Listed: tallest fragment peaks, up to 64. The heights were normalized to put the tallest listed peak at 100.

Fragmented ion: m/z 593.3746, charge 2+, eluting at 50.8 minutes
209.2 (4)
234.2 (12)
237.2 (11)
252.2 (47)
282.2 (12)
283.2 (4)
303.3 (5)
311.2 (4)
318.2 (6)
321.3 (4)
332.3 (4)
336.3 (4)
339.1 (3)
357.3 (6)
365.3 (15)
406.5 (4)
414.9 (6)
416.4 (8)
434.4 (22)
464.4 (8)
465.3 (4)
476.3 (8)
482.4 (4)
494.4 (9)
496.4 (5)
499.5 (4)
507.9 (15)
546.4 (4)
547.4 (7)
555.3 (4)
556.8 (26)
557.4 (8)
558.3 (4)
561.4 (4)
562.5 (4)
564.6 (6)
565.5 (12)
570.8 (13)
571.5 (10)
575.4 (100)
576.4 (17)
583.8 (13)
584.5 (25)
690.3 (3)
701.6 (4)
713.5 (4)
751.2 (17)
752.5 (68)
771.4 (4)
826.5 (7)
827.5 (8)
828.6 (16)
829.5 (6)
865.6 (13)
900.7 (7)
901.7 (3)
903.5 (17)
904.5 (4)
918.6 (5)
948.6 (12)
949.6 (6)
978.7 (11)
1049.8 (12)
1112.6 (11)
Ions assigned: 752.5 y8; 434.4 b4; 865.6 y9; 1049.8 y11; 978.7 y10; 416.4 b4-H2O; 900.7 b10; 303.3 b3-H2O; 496.4 y5-NH3; 713.5 b8-NH3; 321.3 b3; 406.5 a4; 901.7 b10 isotope
Best candidate: K(+8.01)AIIPAAGLGTR(+10.01) (prob. 99%)
Monoisotopic mass: 1184.7360 Da; Mass error: -1.1 ppm; Bond coverage: 5 of 11; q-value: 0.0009; Taxon: Staphylococcus aureus; Measured neutral mass: 1184.735 Da

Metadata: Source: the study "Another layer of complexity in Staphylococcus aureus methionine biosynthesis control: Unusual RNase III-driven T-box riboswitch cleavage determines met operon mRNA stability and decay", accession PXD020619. Sample species: Staphylococcus aureus subsp. aureus str. Newman. Proteins were cut into peptides with trypsin. Fragmentation | CID. Fragment masses are of low resolution, good to about 0.5 m/z.